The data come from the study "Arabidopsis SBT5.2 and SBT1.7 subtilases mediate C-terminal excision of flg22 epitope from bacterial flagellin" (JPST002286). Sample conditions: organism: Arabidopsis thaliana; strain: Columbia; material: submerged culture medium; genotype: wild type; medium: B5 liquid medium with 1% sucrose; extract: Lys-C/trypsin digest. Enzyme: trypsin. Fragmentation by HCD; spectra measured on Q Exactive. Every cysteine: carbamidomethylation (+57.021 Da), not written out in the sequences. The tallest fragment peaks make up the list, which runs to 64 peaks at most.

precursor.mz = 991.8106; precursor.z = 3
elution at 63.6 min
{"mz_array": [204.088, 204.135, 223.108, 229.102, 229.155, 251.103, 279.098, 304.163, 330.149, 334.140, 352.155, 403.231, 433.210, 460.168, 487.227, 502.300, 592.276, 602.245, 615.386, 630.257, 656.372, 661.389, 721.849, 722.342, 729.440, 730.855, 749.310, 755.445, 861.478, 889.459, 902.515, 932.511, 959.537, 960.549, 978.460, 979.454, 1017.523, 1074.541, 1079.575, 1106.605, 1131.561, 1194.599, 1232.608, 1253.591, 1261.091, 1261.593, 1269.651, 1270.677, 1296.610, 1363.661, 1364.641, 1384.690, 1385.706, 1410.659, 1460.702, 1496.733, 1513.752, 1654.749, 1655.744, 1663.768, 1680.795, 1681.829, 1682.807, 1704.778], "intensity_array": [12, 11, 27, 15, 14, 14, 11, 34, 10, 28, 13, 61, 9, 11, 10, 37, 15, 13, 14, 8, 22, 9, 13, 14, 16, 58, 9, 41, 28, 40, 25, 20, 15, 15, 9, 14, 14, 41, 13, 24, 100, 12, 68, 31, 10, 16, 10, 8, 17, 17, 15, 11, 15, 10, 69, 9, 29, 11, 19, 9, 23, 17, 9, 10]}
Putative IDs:
1. KTNQALVFGFYDEPMTGGQCNLVVER (near certain)
PTMs: only the fixed ones
Chemical formula: C130H201N35O41S2
Precursor error: -2.0 ppm
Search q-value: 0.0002
Stretches of unproven order: K1-L6, C20-N21, E25-R26
Explained peaks: 229.102 = int PM; 251.103 = int YD-CO; 279.098 = int YD; 304.163 = y2; 330.149 = int PMT; 403.231 = y3; 502.300 = y4; 615.386 = y5; 656.372 = b6; 721.849 = y13-H2O++; 722.342 = y13-NH3++; 730.855 = y13++; 755.445 = b7; 889.459 = y7; 902.515 = b8; 959.537 = b9; 960.549 = b9 isotope; 1017.523 = y8; 1074.541 = y9; 1106.605 = b10; 1131.561 = y10; 1232.608 = y11; 1363.661 = y12; 1384.690 = b12; 1460.702 = y13; 1513.752 = b13; 1704.778 = y15